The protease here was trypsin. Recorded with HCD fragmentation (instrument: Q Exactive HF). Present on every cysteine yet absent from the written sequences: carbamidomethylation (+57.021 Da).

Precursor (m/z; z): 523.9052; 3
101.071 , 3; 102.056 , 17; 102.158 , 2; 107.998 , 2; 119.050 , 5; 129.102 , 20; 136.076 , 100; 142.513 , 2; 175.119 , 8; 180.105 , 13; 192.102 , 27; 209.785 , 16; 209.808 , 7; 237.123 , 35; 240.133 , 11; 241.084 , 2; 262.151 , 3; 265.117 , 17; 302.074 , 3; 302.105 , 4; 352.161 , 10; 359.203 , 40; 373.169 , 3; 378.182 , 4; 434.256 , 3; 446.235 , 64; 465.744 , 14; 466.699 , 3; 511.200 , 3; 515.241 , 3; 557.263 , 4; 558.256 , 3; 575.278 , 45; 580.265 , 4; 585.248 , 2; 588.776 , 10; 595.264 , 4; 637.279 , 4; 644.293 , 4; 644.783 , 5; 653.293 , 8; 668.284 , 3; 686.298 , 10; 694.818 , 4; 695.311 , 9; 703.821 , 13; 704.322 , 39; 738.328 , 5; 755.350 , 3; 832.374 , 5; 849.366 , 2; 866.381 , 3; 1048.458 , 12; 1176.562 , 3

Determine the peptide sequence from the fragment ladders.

The 3+ precursor ion, m/z 523.9052, has neutral mass 1568.694 Da.

From a start of water plus a proton (19.018), the y ions read from the C-terminal end:
y1 175.119: +156.101 = R
y2 262.151: +87.032 = S
y3 359.203: +97.052 = P
y4 446.235: +87.032 = S
y5 575.278: +129.043 = E
y6 704.322: +129.044 = E
y7 832.374: +128.052 = Q
y9 1048.458: +216.084 = a gap that could be D + T, or E + S
y10 1176.562: +128.104 = K
Subtract the last y ion from the whole peptide (MH+): 393.14 = residues left unassigned

b series (read from the N-terminus; start 1.007, a proton):
b2 265.117: +264.110 = a gap that could be T + Y
b ion 637.279: +372.162 = a gap consistent with W + W
b ion 738.328: +101.049 = T
b ion 866.381: +128.053 = Q

Joining the ladders at b 265.117 and y 1176.562: 129.03 = E
Joining the ladders at b 637.279 and y 1048.458: 115.03 = D

That gives (264.110 Da)EKDTQEESPSR; these steps do not settle the rest.

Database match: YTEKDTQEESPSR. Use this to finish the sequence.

YT accounts for the 264.110 gap (calc. 264.111).
The peptide's calculated mass is 1568.695 Da.

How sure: 99%
Assignments: 101.071 is imm(Q), 102.056 is imm(E), 136.076 is imm(Y), 175.119 is y1, 180.105 is y3²⁺, 237.123 is a2, 262.151 is y2, 265.117 is b2, 359.203 is y3, 373.169 is internal EKD, 446.235 is y4, 557.263 is y5-H2O, 558.256 is y5-NH3, 575.278 is y5, 580.265 is y10-NH3²⁺, 588.776 is y10²⁺, 637.279 is b5, 644.293 is y11-H2O²⁺, 644.783 is y11-NH3²⁺, 653.293 is y11²⁺, 686.298 is y6-H2O, 694.818 is y12-H2O²⁺, 695.311 is y12-NH3²⁺, 703.821 is y12²⁺, 704.322 is y6, 738.328 is b6, 832.374 is y7, 849.366 is b7-NH3, 866.381 is b7, 1048.458 is y9, 1176.562 is y10